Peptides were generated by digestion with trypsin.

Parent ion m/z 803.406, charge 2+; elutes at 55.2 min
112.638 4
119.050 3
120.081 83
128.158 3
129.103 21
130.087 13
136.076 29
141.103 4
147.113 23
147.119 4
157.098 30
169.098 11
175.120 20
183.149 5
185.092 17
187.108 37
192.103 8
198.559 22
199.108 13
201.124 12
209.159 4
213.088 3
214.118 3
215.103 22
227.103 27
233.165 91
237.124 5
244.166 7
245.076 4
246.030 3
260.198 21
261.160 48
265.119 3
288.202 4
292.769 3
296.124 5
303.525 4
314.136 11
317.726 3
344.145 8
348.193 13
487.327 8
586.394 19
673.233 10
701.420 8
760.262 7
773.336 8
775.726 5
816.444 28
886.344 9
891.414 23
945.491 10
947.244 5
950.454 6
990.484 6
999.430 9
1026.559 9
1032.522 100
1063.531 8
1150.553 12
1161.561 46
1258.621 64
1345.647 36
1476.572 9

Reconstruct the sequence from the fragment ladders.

The neutral mass is 1604.797 Da for the 2+ precursor at m/z 803.406.

With water plus a proton (19.018) as the starting point, the y ladder from the C-terminus reads:
y1 147.113: +128.095 = K
y2 260.198: +113.085 = L/I
y4 487.327: +227.129 = possibly A + R, or L/I + N, or Q + V
y5 586.394: +99.067 = V
y6 701.420: +115.026 = D
y7 816.444: +115.024 = D
y8 945.491: +129.047 = E
y9 1032.522: +87.031 = S
y10 1161.561: +129.039 = E
y11 1258.621: +97.060 = P
y12 1345.647: +87.026 = S
What remains between the final y ion and the whole peptide (MH+)? 260.16 = possibly F + L/I

b series | from N-terminus | start H+ (1.007):
b2 261.160: +260.153 = possibly F + L/I
b3 348.193: +87.033 = S

The steps fix (260.153 Da)SPESEDDV(227.129 Da)LK, where a mass stands for residues that they leave open. L stands for leucine or isoleucine, which have the same mass.

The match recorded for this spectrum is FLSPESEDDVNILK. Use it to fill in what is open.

FL weighs 260.152, for the gap of 260.153.
NI weighs 227.127, for the gap of 227.129.
Peptide mass: 1604.793 Da (calculated).

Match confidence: very high
Matched peaks:
mz,ion
120.08,immonium F
129.10,y1-H2O
130.09,y1-NH3
147.11,y1
157.10,int SP-CO
185.09,int SP
187.11,int DV-CO
199.11,int PE-CO
201.12,int LS
214.12,int VN
215.10,int DV
227.10,int PE
233.17,a2
245.08,int ED
260.20,y2
261.16,b2
296.12,int SPE-H2O
314.14,int SPE
348.19,b3
487.33,y4
586.39,y5
673.23,int PESEDD
701.42,y6
816.44,y7
945.49,y8
1032.52,y9
1161.56,y10
1258.62,y11
1345.65,y12